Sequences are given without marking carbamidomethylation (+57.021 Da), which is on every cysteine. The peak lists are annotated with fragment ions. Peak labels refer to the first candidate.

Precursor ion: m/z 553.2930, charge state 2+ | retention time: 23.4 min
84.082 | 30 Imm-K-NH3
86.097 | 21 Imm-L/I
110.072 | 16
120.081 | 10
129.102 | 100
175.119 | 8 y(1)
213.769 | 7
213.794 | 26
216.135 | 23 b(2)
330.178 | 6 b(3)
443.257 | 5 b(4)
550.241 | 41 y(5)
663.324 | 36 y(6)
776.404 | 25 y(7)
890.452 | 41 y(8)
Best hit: SKNLLGCTGR (0.99)
Calculated monoisotopic mass: 1104.5710 Da | Error: +0.4 ppm | Measured neutral mass: 1104.571 Da | Residues the ladder does not order: S1-K2, G6-G9

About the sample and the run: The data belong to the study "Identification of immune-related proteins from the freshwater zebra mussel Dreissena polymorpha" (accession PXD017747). The sample analysed here came from Dreissena polymorpha. The protease here was trypsin. Instrument for these spectra: Q Exactive HF.